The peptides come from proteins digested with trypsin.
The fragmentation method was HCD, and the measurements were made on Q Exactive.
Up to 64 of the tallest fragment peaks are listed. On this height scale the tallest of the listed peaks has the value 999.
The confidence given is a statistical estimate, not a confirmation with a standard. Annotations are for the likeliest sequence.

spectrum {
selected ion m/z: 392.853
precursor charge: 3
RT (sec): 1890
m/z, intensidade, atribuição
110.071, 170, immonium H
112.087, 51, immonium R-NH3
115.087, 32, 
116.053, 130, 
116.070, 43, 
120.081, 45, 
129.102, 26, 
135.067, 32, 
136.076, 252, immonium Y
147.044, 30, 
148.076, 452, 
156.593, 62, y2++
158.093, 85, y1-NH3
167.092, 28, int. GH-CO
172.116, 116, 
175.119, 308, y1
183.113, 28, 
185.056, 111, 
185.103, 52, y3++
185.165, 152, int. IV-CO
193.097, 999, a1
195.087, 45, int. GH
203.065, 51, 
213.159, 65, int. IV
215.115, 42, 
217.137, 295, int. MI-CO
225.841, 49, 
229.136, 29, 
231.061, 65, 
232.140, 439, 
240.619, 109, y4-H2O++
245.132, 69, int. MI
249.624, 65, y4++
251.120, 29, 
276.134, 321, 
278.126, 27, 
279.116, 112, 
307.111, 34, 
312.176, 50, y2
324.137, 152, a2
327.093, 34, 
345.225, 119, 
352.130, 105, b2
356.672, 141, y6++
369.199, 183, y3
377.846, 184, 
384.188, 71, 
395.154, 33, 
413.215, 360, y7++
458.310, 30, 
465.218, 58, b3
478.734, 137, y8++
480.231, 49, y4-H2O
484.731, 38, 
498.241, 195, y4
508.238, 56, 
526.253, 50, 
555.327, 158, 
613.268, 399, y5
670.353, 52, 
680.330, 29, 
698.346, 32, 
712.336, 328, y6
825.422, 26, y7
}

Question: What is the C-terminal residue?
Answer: Arginine (R).

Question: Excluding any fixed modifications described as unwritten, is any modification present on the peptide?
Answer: Yes, carbamidomethylation on the N-terminus.

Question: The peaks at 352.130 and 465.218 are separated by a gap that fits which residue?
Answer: The distance between the peaks is 113.088, which fits the residue mass of leucine or isoleucine (L/I), 113.084.

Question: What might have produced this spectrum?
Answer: {"(cam)-YMIVDEGHR": "85%"}

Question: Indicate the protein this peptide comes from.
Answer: SWI/SNF-related matrix-associated actin-dependent regulator of chromatin subfamily A member 2 (SMARCA2, P51531), residues 847 to 855 (not unique: other genes encoding it, 1).

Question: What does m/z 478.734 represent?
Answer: The ion at m/z 478.734 is y8++, corresponding to the last 8 residues (MIVDEGHR), charge 2+.

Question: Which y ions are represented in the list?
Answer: y1, y2, y3, y4, y5, y6, y7 and y8.

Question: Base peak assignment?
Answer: mz=193.097; ion=a1; description=the first residue (Y), charge 1+, minus CO